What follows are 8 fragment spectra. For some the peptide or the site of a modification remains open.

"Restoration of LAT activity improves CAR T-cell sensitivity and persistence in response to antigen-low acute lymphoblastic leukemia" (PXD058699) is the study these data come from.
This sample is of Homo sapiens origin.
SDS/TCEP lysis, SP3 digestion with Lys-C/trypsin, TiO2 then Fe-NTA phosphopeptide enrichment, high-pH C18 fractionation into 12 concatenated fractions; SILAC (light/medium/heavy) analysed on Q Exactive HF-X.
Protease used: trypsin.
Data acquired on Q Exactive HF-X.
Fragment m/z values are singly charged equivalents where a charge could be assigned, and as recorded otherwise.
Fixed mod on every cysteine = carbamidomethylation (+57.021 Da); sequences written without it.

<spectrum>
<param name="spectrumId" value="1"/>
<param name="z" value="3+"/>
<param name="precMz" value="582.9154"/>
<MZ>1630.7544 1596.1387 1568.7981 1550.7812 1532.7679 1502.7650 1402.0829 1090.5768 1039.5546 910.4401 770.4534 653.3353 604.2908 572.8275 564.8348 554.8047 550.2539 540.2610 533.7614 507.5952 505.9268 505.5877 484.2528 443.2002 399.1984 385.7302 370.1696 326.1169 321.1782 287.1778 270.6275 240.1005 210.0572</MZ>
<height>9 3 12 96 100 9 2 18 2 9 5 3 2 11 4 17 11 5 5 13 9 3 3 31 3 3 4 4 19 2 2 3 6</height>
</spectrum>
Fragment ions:
270.6275  b5^2
321.1782  y6-H3PO4^2
370.1696  y6^2
443.2002  b4
540.2610  b5
550.2539  prec-H3PO4^3
653.3353  b6
910.4401  b9-H3PO4
Possible peptides: {"RGNDPLTSS[+79.9663]PGRS[+79.9663]SR": 0.35, "RGNDPLTSS[+79.9663]PGRSS[+79.9663]R": 0.35, "RGNDPLT[+79.9663]SSPGRS[+79.9663]SR": 0.05, "RGNDPLT[+79.9663]SSPGRSS[+79.9663]R": 0.05}
The site of the modification is ambiguous.
Source protein: DNA replication licensing factor MCM2 (MCM2, P49736)
Residues: 19-33
Organism: Homo sapiens
Precursor neutral mass: 1745.724 Da

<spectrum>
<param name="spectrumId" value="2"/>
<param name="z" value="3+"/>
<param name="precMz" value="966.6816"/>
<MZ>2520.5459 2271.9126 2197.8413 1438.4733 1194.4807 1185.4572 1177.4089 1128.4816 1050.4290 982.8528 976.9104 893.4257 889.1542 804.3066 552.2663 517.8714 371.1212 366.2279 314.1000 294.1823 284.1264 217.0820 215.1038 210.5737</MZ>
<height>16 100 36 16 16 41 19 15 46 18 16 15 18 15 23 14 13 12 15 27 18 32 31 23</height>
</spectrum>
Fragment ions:
215.1038  b2
284.1264  b3-H2O
294.1823  y2
552.2663  y4
982.8528  y17-NH3^2
1177.4089  b11-H3PO4
1185.4572  y21-H3PO4^2
1194.4807  y9
2197.8413  y19-H3PO4
Possible peptides: {"VDSEGDFS[+79.9663]ENDDAAGDFRS[+79.9663]GDEEFK": 0.70, "VDS[+79.9663]EGDFSENDDAAGDFRS[+79.9663]GDEEFK": 0.15}
The site of the modification is ambiguous.
Source protein: A-kinase anchor protein 8 (AKAP8, O43823)
Residues: 321-345
Organism: Homo sapiens
Precursor neutral mass: 2897.023 Da

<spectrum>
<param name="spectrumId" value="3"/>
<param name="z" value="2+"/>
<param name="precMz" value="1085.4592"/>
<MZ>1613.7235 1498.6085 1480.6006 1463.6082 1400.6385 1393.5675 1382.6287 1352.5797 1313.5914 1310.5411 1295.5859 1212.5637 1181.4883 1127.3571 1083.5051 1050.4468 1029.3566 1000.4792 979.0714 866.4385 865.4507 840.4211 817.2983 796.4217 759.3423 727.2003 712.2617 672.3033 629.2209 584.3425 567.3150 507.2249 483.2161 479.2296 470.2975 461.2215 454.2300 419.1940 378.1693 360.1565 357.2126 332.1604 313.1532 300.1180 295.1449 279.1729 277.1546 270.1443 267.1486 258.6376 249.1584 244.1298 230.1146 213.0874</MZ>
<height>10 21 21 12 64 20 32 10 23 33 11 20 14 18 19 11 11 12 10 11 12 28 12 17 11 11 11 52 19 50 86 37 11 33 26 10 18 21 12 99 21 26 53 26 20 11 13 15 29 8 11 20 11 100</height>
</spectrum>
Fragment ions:
213.0874  internal-PD
244.1298  b2
295.1449  y2-H2O
300.1180  internal-SPD
313.1532  y2
357.2126  b3
360.1565  internal-PDF
470.2975  b4
507.2249  internal-PDFF
567.3150  b5-NH3
584.3425  b5
672.3033  y5
727.2003  internal-PDS[+79.9663]SME
759.3423  y6
796.4217  b7
865.4507  b8-H3PO4
1050.4468  b9
1083.5051  b10-H3PO4
1181.4883  b10
1212.5637  b11-H3PO4
1310.5411  b11
1313.5914  b12-H3PO4
1393.5675  b12-H2O
1400.6385  b13-H3PO4
1480.6006  b13-H2O
1498.6085  b13
Possible peptides: {"KDILNPDS[+79.9663]SMETSPDFFF": 0.80, "KDILNPDSS[+79.9663]METSPDFFF": 0.20}
The site of the modification is ambiguous.
Source protein: Gamma-interferon-inducible protein 16 (IFI16, Q16666)
Residues: 768-785
Organism: Homo sapiens
Precursor neutral mass: 2168.904 Da

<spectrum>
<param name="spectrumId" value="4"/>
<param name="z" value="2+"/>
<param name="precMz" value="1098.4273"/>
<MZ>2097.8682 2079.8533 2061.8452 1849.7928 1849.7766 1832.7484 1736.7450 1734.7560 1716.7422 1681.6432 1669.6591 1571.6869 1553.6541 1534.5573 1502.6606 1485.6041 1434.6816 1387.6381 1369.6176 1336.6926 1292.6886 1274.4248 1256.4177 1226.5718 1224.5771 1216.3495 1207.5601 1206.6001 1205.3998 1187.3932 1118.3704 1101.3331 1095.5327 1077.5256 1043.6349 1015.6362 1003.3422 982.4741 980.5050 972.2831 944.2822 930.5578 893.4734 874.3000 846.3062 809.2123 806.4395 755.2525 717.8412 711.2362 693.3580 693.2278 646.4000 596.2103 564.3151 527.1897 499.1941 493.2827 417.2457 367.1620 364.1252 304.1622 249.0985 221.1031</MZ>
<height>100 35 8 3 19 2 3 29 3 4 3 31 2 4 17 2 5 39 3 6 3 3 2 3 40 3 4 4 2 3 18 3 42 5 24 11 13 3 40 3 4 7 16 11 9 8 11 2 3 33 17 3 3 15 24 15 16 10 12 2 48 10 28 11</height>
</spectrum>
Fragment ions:
221.1031  a2
249.0985  b2
304.1622  y2
364.1252  b3
417.2457  y3
499.1941  a4
527.1897  b4
564.3151  y4
596.2103  b5-H3PO4
693.3580  y5
711.2362  b6-H3PO4
806.4395  y6
809.2123  b6
874.3000  b7-H3PO4
893.4734  y7
944.2822  a7
972.2831  b7
980.5050  y8
1003.3422  b8-H3PO4
1077.5256  y9-H2O
1095.5327  y9
1118.3704  b9-H3PO4
1205.3998  b10-H3PO4
1207.5601  y10-NH3
1216.3495  b9
1224.5771  y10
1369.6176  y11-H2O
1387.6381  y11
1502.6606  y12
1534.5573  b13-H3PO4
1571.6869  y13-H3PO4
1669.6591  y13
1681.6432  b14-H3PO4
1734.7560  y14-H3PO4
1849.7766  y15-H3PO4
Possible peptides: {"[-17.0265]-QHDYS[+79.9663]DYEDSSLEFLER": 0.99}
Monoisotopic mass: 2194.8368 Da
Source protein: PHD finger protein 20-like protein 1 (PHF20L1, A8MW92)
Residues: 580-596
Organism: Homo sapiens
Precursor neutral mass: 2194.840 Da

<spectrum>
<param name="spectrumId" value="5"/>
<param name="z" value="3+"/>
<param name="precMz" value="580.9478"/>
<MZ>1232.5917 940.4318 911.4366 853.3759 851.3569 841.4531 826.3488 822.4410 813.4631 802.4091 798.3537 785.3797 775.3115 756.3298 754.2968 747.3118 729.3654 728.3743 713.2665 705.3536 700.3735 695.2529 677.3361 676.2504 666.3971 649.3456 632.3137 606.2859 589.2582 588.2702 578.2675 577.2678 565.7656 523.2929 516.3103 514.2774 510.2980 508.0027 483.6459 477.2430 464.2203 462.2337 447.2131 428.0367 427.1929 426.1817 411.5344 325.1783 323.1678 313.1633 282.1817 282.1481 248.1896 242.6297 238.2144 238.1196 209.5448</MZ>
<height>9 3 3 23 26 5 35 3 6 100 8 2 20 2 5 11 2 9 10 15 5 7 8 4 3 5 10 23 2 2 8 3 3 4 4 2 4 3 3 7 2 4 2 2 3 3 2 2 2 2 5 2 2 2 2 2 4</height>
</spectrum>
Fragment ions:
313.1633  b3-H2O
477.2430  y4
588.2702  y5-H2O
589.2582  y5-NH3
606.2859  y5
695.2529  b7-H2O
705.3536  y6
713.2665  b7
728.3743  b8-H3PO4
785.3797  y7-NH3
798.3537  a8
802.4091  y7
826.3488  b8
841.4531  b9-H3PO4
Possible peptides: {"RSSGT[+79.9663]SGLLPVEQSSR": 0.30, "RSS[+79.9663]GTSGLLPVEQSSR": 0.30, "RS[+79.9663]SGTSGLLPVEQSSR": 0.25, "RSSGTS[+79.9663]GLLPVEQSSR": 0.10}
The site of the modification is ambiguous.
Source protein: cGMP-inhibited 3',5'-cyclic phosphodiesterase 3B (PDE3B, Q13370)
Residues: 440-455
Organism: Homo sapiens
Precursor neutral mass: 1739.822 Da

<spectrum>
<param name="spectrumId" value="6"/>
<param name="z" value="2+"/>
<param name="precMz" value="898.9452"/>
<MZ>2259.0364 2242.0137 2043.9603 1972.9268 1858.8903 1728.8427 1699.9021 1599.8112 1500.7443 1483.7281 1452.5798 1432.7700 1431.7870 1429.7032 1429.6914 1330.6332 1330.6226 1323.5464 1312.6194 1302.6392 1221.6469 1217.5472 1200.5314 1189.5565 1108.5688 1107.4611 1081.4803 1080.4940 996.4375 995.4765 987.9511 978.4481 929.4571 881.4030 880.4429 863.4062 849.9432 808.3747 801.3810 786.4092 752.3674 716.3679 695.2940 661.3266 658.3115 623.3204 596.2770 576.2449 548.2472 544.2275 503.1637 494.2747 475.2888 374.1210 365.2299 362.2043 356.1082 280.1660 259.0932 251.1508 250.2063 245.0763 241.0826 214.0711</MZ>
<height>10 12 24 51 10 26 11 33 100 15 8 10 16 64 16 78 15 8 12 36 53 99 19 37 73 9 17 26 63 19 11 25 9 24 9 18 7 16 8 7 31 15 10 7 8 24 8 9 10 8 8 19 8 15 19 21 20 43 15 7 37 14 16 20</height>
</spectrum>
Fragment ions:
362.2043  y3
475.2888  y4
548.2472  a5
576.2449  b5
880.4429  y7
978.4481  y8-NH3
995.4765  y8
1108.5688  y9
1221.6469  y10
1431.7870  y12
Possible peptides: {"T[+79.9663]PSPLILDQNYINTK": 0.95}
Monoisotopic mass: 1795.8757 Da
Source protein: Cyclin-L1 (CCNL1, Q9UK58)
Residues: 164-178
Organism: Homo sapiens
Precursor neutral mass: 1795.876 Da

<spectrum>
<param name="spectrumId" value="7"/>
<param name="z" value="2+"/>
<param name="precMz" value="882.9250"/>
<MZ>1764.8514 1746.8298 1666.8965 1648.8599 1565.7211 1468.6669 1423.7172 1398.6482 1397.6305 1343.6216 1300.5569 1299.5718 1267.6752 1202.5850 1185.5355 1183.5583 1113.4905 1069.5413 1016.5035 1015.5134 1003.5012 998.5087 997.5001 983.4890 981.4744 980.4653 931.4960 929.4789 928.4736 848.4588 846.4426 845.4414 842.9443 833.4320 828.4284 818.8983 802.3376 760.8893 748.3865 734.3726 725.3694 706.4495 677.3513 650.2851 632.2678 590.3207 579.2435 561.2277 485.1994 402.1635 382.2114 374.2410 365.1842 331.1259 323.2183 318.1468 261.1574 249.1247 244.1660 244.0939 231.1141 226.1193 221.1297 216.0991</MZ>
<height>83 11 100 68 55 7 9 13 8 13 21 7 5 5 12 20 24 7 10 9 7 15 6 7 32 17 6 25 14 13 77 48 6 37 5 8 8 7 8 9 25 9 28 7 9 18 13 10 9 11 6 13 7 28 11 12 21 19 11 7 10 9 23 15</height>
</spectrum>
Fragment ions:
244.1660  y2
734.3726  y15-H3PO4^2
760.8893  b16-H3PO4^2
1397.6305  y13
1423.7172  b15-H3PO4
1468.6669  y14
1565.7211  y15
1764.8514  prec
Possible peptides: {"KAPAGPSLEETSVSS[+79.9663]PK": 0.55, "KAPAGPSLEETSVS[+79.9663]SPK": 0.20, "KAPAGPSLEETS[+79.9663]VSSPK": 0.05, "KAPAGPS[+79.9663]LEETSVSSPK": 0.05}
The site of the modification is ambiguous.
Source protein: HEAT repeat-containing protein 6 (HEATR6, Q6AI08)
Residues: 629-645
Organism: Homo sapiens
Precursor neutral mass: 1763.835 Da

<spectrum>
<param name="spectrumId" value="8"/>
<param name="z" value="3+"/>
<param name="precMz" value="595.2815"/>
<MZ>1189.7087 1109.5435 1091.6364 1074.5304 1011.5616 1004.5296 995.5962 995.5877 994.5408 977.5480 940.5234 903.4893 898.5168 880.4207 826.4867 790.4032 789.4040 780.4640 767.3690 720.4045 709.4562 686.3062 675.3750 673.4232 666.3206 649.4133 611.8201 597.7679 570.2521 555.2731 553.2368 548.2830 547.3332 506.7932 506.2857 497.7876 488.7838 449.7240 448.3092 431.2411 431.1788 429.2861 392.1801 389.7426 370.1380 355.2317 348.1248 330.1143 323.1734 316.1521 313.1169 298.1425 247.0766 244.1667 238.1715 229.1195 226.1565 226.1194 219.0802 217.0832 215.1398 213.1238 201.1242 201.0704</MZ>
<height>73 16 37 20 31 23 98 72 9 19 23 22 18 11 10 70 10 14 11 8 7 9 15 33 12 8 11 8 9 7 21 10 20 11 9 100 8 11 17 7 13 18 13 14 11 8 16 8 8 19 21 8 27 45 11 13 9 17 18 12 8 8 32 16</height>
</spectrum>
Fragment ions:
219.0802  a2
226.1565  y2-H2O
244.1667  y2
247.0766  b2
330.1143  b3-H2O
348.1248  b3
355.2317  y3-NH3
429.2861  y4
506.2857  y10-H3PO4^2
555.2731  y10^2
611.8201  y11^2
720.4045  y14-H3PO4^2
826.4867  y8-H3PO4
940.5234  y9-H3PO4
1011.5616  y10-H3PO4
1109.5435  y10
Possible peptides: {"MDTVDIANNS[+79.9663]TLGKPK": 0.55, "MDTVDIANNST[+79.9663]LGKPK": 0.45}
The site of the modification is ambiguous.
Precursor neutral mass: 1782.823 Da